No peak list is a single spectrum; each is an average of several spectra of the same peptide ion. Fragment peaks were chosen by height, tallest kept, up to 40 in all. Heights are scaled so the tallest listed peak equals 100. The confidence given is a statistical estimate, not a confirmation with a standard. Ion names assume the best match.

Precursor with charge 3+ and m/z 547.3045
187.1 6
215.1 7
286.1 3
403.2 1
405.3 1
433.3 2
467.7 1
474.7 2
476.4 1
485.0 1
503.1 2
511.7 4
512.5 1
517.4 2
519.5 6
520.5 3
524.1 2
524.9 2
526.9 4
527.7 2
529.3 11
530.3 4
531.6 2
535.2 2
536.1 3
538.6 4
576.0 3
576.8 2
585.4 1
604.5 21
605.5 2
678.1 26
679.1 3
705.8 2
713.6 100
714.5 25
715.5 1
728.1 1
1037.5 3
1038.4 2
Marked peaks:
m/z 713.6: y12++
m/z 678.1: y11++
m/z 604.5: y10++
m/z 215.1: b2+
m/z 187.1: a2+
m/z 1037.5: y8+
m/z 286.1: b3+
m/z 576.0: y9++
m/z 433.3: b4+
m/z 1038.4: y8+ isotope
Peptide call: TLAFGIPILEHC[+57.0215]LR (0.99)
Modifications: carbamidomethylation on C12
Molecular formula: C75H122N20O19S
Explained intensity: 63%
From protein: ATP-dependent RNA helicase mak5 (mak5, O74393)
Order taken from the database: T1-L2, P7-R14

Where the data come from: Material from Schizosaccharomyces pombe was analysed. Ions fragmented via CID. Fragment m/z values are accurate only to about 0.5.